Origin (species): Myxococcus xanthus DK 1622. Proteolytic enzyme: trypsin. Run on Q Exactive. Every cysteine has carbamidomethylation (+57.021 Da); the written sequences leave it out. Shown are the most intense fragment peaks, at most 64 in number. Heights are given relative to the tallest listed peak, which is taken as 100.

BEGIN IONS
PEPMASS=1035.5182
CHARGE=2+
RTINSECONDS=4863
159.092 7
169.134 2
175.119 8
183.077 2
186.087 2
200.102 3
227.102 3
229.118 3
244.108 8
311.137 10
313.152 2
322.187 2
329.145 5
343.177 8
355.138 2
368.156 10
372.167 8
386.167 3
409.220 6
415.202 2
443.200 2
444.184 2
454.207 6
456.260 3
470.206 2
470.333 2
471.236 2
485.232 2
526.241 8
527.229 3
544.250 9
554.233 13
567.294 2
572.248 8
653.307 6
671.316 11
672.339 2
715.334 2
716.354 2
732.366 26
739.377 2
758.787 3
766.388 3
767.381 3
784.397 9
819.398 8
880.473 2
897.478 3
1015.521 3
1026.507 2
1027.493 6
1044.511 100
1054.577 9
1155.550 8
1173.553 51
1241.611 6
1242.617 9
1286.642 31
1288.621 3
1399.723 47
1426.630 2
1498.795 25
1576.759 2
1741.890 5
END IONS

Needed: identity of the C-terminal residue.
Arginine, symbol R.

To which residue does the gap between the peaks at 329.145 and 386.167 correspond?
The residue mass of glycine (G) is 57.021, which matches the gap of 57.022.

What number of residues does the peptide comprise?
A total of 18 residues.

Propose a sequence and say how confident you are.
EAQGWVLIEPQSPPESFR
Estimated probability: 99%
Other candidates: none close

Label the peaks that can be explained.
159.092 [immonium W] | 175.119 [y1] | 183.077 [b2-H2O] | 186.087 [internal-QG] | 200.102 [internal-AQ] | 227.102 [internal-EP] | 244.108 [internal-GW] | 311.137 [b3-H2O] | 313.152 [internal-PQS] | 322.187 [y2] | 329.145 [b3] | 343.177 [internal-GWV] | 368.156 [b4-H2O] | 372.167 [internal-QGW] | 386.167 [b4] | 409.220 [y3] | 443.200 [internal-AQGW] | 456.260 [internal-GWVL] | 471.236 [internal-QGWV] | 544.250 [a5] | 554.233 [b5-H2O] | 572.248 [b5] | 653.307 [b6-H2O] | 671.316 [b6] | 715.334 [y6-NH3] | 732.366 [y6] | 766.388 [b7-H2O] | 767.381 [b7-NH3] | 784.397 [b7] | 819.398 [y7] | 897.478 [b8] | 1027.493 [y9-NH3] | 1044.511 [y9] | 1155.550 [y10-H2O] | 1173.553 [y10] | 1286.642 [y11] | 1399.723 [y12] | 1498.795 [y13] | 1741.890 [y15]

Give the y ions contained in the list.
y1, y2, y3, y6, y7, y9, y10, y11, y12, y13 and y15.

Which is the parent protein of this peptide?
DUF4340 domain-containing protein (MXAN_0446, Q1DF57), residues 349 to 366.